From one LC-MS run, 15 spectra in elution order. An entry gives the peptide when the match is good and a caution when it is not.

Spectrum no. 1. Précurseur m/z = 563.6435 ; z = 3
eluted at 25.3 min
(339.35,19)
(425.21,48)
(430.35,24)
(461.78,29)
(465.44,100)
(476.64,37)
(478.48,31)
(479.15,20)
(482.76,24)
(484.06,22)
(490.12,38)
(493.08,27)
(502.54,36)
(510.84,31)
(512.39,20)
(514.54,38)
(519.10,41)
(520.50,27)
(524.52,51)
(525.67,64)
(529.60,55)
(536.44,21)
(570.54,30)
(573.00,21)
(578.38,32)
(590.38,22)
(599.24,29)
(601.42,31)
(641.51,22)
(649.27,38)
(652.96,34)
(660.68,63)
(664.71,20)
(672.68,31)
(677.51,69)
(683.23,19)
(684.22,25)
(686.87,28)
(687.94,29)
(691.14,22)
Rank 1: RLDKPTSTIHDHLR
Probability: 0.80
Could also be: something else - 0.20
Ion assignments:
* 425.21 = y3
* 677.51 = y5
* 339.35 = y5 2+
* 490.12 = y8 2+
* 652.96 = y11 2+

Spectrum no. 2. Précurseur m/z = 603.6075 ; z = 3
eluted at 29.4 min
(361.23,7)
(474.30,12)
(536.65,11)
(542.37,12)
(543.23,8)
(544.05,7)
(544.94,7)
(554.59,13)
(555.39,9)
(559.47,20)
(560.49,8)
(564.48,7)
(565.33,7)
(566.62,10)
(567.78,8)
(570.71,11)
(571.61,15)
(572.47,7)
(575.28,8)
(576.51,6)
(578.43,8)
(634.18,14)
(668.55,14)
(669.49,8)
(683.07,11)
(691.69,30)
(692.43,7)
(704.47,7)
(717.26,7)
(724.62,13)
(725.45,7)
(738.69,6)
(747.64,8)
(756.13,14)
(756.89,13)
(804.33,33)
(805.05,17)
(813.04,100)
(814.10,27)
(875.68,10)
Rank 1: ALNEDGRM(ox)SDTELGER
Probability: 0.90
Could also be: none
Precursor error: +0.0 ppm | From protein: Lrp/AsnC family transcriptional regulator (JK351_17830, A0A8T5C575) | Taxon: Haloferax volcanii | Residues the ladder does not order: A1-L2, N3-E4, G6-D10, T11-E12, G14-R16
Ion assignments:
* 361.23 = y3
* 474.30 = y4
* 704.47 = y6
* 634.18 = y11 2+
* 691.69 = y12 2+
* 813.04 = y14 2+
* 542.37 = y14 3+
* 668.55 = b12 2+
* 756.13 = y13 2+ or b7
* 804.33 = y14-NH3 2+ or y14-H2O 2+

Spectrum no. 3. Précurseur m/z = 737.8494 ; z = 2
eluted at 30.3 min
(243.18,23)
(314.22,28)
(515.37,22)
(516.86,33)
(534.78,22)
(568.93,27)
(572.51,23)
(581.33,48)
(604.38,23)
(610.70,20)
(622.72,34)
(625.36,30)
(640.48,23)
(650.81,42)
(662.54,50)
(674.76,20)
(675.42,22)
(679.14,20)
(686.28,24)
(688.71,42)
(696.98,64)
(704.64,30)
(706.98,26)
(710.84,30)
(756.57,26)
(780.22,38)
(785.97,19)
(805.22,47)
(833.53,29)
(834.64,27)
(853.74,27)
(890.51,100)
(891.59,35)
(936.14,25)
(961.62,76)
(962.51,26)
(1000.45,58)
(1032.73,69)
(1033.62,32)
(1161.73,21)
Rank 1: EAIEAAGGTAEYHR
Probability: 0.99
Could also be: none
Precursor error: -0.4 ppm | From protein: Translation initiation factor 2 subunit alpha (eif2a, A0A558G7Y3) | Taxon: Haloferax volcanii | Residues the ladder does not order: E1-I3, G8-T9, Y12-H13
Ion assignments:
* 604.38 = y4
* 675.42 = y5
* 833.53 = y7
* 890.51 = y8
* 961.62 = y9
* 1032.73 = y10
* 516.86 = y10 2+
* 1161.73 = y11
* 581.33 = y11 2+
* 314.22 = b3
* 1000.45 = b11
* 650.81 = b13 2+
* 572.51 = y11-H2O 2+
* 891.59 = y8 isotope
* 962.51 = y9 isotope
* 1033.62 = y10 isotope

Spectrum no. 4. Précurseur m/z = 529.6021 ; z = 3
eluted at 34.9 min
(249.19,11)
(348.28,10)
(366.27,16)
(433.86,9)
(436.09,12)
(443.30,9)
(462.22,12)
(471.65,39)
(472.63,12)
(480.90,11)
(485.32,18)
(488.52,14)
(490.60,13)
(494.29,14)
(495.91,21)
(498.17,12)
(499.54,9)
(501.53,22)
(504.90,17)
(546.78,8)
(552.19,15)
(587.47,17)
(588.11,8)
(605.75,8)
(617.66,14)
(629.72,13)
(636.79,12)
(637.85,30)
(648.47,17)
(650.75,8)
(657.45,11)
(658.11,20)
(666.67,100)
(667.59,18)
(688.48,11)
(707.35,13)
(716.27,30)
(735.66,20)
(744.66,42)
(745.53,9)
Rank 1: VGVGTASNAHEAGFAAK
Probability: 0.90
Could also be: none
Precursor error: -0.3 ppm | From protein: GTP cyclohydrolase III (gch3, A0A558GCS9) | Taxon: Haloferax volcanii | Residues the ladder does not order: S7-G13, F14-K17
Ion assignments:
* 436.09 = y4
* 587.47 = y12 2+
* 637.85 = y13 2+
* 666.67 = y14 2+
* 716.27 = y15 2+
* 744.66 = y16 2+
* 485.32 = b6

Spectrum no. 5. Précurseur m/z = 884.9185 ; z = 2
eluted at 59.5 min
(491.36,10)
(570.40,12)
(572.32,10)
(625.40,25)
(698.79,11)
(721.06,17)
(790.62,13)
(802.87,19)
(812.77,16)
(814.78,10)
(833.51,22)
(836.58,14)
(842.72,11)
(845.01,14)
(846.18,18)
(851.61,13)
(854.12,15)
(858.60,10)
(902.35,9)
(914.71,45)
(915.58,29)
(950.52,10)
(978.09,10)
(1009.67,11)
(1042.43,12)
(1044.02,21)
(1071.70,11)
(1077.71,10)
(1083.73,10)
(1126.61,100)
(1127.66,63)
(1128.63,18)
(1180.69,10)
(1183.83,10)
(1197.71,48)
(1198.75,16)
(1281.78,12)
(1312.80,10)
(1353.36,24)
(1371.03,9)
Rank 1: LGSAAGDAPDPDEVEVAR
Probability: 0.90
Could also be: none
Precursor error: -2.9 ppm | Residues the ladder does not order: L1-A4, A5-G6, P9-D10, P11-R18
Ion assignments:
* 914.71 = y8
* 1126.61 = y10
* 1197.71 = y11
* 1312.80 = y12
* 721.06 = y14 2+
* 572.32 = b7
* 1180.69 = y11-NH3
* 625.40 = b8-H2O
* 915.58 = y8 isotope
* 1127.66 = y10 isotope
* 1198.75 = y11 isotope

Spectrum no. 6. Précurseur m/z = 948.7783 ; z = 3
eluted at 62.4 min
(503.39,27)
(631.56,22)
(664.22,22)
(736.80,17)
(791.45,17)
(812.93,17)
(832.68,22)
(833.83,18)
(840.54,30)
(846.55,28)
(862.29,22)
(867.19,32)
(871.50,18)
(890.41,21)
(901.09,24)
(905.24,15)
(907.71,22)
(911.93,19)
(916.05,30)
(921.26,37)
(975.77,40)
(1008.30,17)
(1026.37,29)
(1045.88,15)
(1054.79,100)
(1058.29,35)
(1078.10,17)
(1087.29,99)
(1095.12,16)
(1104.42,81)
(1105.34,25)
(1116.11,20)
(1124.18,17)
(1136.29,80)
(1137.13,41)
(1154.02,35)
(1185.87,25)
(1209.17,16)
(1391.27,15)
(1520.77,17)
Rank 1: LMTEVVGTGTKSAEDM(ox)TREQASEAMR
Probability: 0.45
Could also be: LM(ox)TEVVGTGTKSAEDMTREQASEAMR - 0.10; LMTEVVGTGTKSAEDMTREQASEAM(ox)R - 0.05; something else - 0.40
Ion assignments (first sequence):
* 664.22 = y6
* 921.26 = y8
* 1058.29 = y19 2+
* 1136.29 = y21 2+
* 1185.87 = y22 2+

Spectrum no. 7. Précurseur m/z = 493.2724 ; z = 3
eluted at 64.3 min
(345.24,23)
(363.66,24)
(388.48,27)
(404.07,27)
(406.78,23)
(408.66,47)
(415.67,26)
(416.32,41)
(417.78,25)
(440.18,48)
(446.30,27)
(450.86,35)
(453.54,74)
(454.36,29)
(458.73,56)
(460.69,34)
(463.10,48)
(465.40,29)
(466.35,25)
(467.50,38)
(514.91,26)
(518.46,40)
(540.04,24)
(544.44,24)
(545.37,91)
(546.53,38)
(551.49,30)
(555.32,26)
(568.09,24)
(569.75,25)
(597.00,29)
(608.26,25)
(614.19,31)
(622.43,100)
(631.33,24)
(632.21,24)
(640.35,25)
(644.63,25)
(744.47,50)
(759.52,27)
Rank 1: AKGVSVEYVEAAVR
Probability: 0.90
Could also be: none
Precursor error: +1.2 ppm | From protein: ATPase (cpaF, A0A6C0UNM1) | Taxon: Haloferax volcanii | Residues the ladder does not order: A1-S5, V6-E7, A12-R14
Ion assignments:
* 345.24 = y3
* 416.32 = y4
* 545.37 = y5
* 404.07 = y7 2+
* 518.46 = y9 2+
* 417.78 = b8 2+
* 467.50 = b9 2+
* 546.53 = y5 isotope

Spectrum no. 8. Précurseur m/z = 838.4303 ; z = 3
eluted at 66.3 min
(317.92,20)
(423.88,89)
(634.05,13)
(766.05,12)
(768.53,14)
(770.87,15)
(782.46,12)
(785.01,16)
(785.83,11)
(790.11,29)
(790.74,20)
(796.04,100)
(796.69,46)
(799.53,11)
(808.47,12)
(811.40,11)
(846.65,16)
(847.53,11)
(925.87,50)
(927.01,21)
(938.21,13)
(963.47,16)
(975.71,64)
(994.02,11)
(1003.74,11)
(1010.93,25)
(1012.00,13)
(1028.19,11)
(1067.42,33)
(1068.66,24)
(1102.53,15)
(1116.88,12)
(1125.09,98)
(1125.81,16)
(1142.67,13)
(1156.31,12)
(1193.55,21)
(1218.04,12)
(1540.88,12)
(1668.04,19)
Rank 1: KHDLAVVLTNQVYADPDSDRTR
Probability: 0.90
Could also be: none
Precursor error: +0.8 ppm | From protein: DNA repair and recombination protein RadB (radB, A0A6C0UUY7) | Taxon: Haloferax volcanii | Residues the ladder does not order: H2-D3, A5-V6, V7-D15, P16-D17, S18-R22
Ion assignments:
* 317.92 = y5 2+
* 846.65 = y7
* 423.88 = y7 2+
* 925.87 = y16 2+
* 1010.93 = y18 2+
* 1067.42 = y19 2+
* 1193.55 = y21 2+
* 796.04 = y21 3+
* 1668.04 = b15
* 847.53 = y7 isotope

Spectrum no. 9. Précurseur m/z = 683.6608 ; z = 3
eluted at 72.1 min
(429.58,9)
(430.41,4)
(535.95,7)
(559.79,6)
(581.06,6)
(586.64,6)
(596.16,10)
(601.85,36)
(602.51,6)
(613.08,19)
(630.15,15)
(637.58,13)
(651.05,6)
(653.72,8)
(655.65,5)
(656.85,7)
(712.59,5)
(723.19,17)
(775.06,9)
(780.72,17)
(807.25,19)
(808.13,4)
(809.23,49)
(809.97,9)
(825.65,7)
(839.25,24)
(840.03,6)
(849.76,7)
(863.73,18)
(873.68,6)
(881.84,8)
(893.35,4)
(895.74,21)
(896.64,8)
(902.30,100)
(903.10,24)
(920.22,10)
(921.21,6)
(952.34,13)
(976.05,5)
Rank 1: VFWGDGESTPDERVAVER
Probability: 0.99
Could also be: none
Precursor error: +0.3 ppm | Residues the ladder does not order: V1-F2, G6-E7, S8-T9, P10-V16, E17-R18
Ion assignments:
* 535.95 = y9 2+
* 630.15 = y11 2+
* 723.19 = y13 2+
* 780.72 = y14 2+
* 809.23 = y15 2+
* 902.30 = y16 2+
* 601.85 = y16 3+
* 873.68 = b16 2+

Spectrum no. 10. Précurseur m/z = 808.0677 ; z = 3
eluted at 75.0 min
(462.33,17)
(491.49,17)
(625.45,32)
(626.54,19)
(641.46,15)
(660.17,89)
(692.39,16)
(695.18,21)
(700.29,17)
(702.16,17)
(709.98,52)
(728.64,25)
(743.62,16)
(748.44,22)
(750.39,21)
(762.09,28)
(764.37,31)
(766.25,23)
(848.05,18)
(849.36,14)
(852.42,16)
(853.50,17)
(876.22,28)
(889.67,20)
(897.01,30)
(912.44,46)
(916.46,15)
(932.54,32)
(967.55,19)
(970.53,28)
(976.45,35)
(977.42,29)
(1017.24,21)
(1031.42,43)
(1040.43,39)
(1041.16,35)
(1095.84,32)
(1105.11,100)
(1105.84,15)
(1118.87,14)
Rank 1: TLEQQEYLVKEGDTYYVSTR
Probability: 0.90
Could also be: none
Precursor error: +4.7 ppm | Residues the ladder does not order: T1-E3, E6-Y7, L8-V9, K10-D13, T14-Y15, V17-R20
Ion assignments:
* 462.33 = y4
* 625.45 = y5
* 889.67 = y7
* 660.17 = y11 2+
* 766.25 = y13 2+
* 912.44 = y15 2+
* 976.45 = y16 2+
* 1040.43 = y17 2+

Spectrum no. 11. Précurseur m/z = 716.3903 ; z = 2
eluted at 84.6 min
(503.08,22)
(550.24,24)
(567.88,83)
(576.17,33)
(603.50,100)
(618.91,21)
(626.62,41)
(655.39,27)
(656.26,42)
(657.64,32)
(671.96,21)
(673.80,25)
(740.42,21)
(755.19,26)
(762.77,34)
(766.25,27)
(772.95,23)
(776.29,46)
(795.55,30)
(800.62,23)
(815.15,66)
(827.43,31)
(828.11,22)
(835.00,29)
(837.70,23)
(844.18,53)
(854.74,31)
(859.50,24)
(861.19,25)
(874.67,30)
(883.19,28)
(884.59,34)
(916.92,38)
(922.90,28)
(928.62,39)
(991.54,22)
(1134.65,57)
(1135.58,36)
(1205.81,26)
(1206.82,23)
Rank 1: IIAPLEAEYGVEK
Probability: 0.90
Could also be: none
Precursor error: +0.2 ppm | From protein: Glyceraldehyde-3-phosphate dehydrogenase (gap, A0A8T5C9X9) | Taxon: Haloferax volcanii | Residues the ladder does not order: P4-E6, A7-E8, Y9-K13
Ion assignments:
* 795.55 = y7
* 1134.65 = y10
* 567.88 = y10 2+
* 1205.81 = y11
* 603.50 = y11 2+
* 837.70 = b8
* 1135.58 = y10 isotope
* 1206.82 = y11 isotope

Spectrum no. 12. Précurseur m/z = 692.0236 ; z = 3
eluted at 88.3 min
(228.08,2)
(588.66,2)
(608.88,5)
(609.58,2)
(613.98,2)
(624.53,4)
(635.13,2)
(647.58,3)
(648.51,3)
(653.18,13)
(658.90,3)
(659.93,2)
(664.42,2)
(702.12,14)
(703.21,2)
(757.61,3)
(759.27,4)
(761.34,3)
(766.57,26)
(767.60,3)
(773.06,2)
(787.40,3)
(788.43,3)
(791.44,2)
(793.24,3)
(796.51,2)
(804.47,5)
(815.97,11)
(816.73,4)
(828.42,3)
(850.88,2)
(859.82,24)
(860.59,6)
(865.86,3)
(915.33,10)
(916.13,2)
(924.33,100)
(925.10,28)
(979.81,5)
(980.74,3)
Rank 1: VQESVEWPLTTPEKFQR
Probability: 0.90
Could also be: none
Precursor error: -2.0 ppm | From protein: CDC48 family AAA ATPase (FQA18_03900, A0A558GDU7) | Taxon: Haloferax volcanii | Residues the ladder does not order: V1-Q2, P8-T11, P12-R17
Ion assignments:
* 804.47 = y6
* 608.88 = y10 2+
* 702.12 = y11 2+
* 766.57 = y12 2+
* 815.97 = y13 2+
* 859.82 = y14 2+
* 924.33 = y15 2+
* 228.08 = b2
* 787.40 = y6-NH3
* 653.18 = y16-H2O 3+
* 915.33 = y15-H2O 2+ or y15-NH3 2+

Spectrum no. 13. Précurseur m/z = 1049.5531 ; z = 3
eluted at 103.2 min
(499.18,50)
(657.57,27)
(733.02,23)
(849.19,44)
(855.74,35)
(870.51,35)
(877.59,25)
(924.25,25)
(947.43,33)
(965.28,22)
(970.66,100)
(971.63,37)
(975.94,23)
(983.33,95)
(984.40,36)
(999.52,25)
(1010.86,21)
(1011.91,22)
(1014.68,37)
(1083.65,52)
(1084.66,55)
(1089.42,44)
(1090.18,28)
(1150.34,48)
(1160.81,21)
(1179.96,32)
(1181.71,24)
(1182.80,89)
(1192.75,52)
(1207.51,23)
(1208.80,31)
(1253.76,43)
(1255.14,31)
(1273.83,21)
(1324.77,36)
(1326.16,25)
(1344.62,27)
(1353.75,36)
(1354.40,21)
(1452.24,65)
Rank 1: AKALDSHVVNGDSTVATNLAVLNDELGPVAR
Probability: 0.60
Could also be: something else - 0.40
Ion assignments:
* 1083.65 = y10
* 1182.80 = y11
* 1253.76 = y12
* 1207.51 = b12
* 947.43 = b19 2+
* 1089.42 = b22 2+
* 970.66 = y9 or y19 2+
* 983.33 = b20 2+ or y29 3+
* 1324.77 = y26 2+ or b26 2+
* 1344.62 = b27-H2O 2+ or b27-NH3 2+

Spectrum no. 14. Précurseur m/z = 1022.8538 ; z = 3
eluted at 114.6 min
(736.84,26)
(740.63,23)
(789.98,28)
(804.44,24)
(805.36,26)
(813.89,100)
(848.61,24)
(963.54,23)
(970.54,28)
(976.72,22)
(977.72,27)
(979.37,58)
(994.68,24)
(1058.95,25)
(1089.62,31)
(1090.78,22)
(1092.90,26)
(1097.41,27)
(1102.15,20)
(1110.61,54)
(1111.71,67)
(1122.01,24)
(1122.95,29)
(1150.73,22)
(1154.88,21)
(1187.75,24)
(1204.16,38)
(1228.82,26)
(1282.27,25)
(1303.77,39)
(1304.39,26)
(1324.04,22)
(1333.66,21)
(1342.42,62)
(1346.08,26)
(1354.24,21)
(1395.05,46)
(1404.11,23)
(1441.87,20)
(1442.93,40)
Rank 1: VSVVPTGEELVESDPGPGEVIETNGLTVSR
Probability: 0.60
Could also be: something else - 0.40
Ion assignments:
* 976.72 = y9
* 1089.62 = y10
* 813.89 = y16 2+
* 979.37 = y19 2+
* 1441.87 = b14
* 1110.61 = b11 or b22 2+
* 1090.78 = y10 isotope

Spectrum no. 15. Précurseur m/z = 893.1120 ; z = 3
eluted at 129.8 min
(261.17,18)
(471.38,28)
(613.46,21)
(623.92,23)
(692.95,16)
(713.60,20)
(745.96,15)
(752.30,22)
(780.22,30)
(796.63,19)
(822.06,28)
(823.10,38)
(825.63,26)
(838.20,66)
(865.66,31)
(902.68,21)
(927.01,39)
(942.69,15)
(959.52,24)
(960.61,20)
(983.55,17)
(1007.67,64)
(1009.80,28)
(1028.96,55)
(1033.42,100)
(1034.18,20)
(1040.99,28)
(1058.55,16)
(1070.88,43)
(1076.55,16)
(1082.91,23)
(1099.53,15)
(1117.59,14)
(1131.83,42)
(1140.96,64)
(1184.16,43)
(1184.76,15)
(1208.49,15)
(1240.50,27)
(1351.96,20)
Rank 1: TPLSDVVLDM(ox)VAEHFPNPLDAQPR
Probability: 0.90
Could also be: none
Precursor error: -2.8 ppm | Residues the ladder does not order: T1-P2, L3-D5, D9-F15, P16-N17, P18-D20, A21-R24
Ion assignments:
* 471.38 = y4
* 796.63 = y7
* 1007.67 = y9
* 927.01 = y16 2+
* 983.55 = y17 2+
* 1033.42 = y18 2+
* 1082.91 = y19 2+
* 1240.50 = y22 2+
* 613.46 = b6
* 825.63 = b8

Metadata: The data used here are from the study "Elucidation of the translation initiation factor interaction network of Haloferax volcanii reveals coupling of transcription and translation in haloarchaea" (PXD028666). Species sampled: Haloferax volcanii. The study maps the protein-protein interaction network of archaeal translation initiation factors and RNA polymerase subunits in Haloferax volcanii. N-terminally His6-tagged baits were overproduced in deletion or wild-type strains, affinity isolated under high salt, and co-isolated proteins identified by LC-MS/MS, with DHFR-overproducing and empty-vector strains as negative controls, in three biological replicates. Recorded for this sample: material: cytoplasmic extract, nickel affinity eluate; extract: His6-tag co-affinity isolation, tryptic digest. Peptides were produced with trypsin as the protease. MS instrument: LTQ Orbitrap Velos | fragmentation: CID. MS2 resolution: low (0.5 m/z tolerance).